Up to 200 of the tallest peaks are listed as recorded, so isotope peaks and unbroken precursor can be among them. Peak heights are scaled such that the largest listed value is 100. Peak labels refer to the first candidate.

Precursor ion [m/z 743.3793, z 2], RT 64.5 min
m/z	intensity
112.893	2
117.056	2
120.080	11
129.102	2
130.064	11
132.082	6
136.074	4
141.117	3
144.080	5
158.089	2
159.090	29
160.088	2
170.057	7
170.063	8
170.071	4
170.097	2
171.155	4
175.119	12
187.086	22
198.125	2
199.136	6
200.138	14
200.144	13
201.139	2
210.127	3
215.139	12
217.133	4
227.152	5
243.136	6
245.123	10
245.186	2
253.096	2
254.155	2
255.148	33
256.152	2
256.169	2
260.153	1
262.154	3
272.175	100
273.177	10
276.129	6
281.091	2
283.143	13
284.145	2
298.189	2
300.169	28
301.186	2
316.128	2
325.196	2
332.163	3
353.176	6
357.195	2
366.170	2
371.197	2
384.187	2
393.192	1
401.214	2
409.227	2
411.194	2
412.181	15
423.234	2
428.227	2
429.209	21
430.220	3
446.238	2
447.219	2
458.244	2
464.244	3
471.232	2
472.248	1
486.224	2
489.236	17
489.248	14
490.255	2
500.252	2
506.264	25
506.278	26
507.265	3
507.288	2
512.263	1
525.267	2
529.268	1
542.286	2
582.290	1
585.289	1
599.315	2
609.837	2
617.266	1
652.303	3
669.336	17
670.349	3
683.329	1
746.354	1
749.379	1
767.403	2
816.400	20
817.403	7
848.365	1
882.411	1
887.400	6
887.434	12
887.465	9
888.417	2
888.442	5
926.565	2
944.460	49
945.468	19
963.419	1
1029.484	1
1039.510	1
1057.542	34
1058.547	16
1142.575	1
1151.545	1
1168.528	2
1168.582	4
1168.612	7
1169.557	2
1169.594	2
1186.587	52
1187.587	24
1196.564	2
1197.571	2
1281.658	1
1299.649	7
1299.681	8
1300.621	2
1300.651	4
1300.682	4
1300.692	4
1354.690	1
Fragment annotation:
y1 +R: 175.12
y2 +S: 262.15
y3 +F: 409.23
y4 +P: 506.28
y5 +Y: 669.34
y6 +F: 816.40
y7 +A: 887.43
y8 +G: 944.46
y9 +L: 1057.54
y9 2+: 529.27
y10 +E: 1186.59
y11 +I: 1299.68
b2 +WI: 300.17
b3 +E: 429.21
b4 +L: 542.29
b5 +G: 599.32
b6 +A: 670.35
y1-NH3: 158.09
y2-NH3: 245.12
y4-NH3: 489.25
y5-NH3: 652.30
y9-H2O: 1039.51
y10-H2O: 1168.58
y10-NH3: 1169.56
y10-NH3 2+: 585.29
y11-H2O: 1281.66
b3-H2O: 411.19
a2: 272.18
a3: 401.21
int IE-CO: 215.14
int IE: 243.14
int GAF: 276.13
int PFS: 332.16
int ELGA: 371.20
Imm-F: 120.08
Imm-Y: 136.07
Imm-W: 159.09
a2 iso1: 273.18
y4-NH3 iso1: 490.26
y4 iso1: 507.29
y6 iso1: 817.40
y7 iso1: 888.44
y8 iso1: 945.47
y9 iso1: 1058.55
y10-H2O iso1: 1169.59
y10 iso1: 1187.59
y11 iso1: 1300.68
Best match: WIELGAFYPFSR, probability 99%
PTMs: none; Formula: C74H100N16O17; Error: -0.8 ppm; Neutral mass: 1484.744 Da; Residues the ladder does not order: none

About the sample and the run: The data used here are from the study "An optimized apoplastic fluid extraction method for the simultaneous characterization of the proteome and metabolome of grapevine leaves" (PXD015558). The sample is from Vitis vinifera. Experimental condition: material: leaf apoplastic fluid; extract: apoplastic proteins, methanol/ammonium acetate precipitated, in-gel trypsin digest. Enzyme: trypsin. For these measurements the instrument was TripleTOF 6600.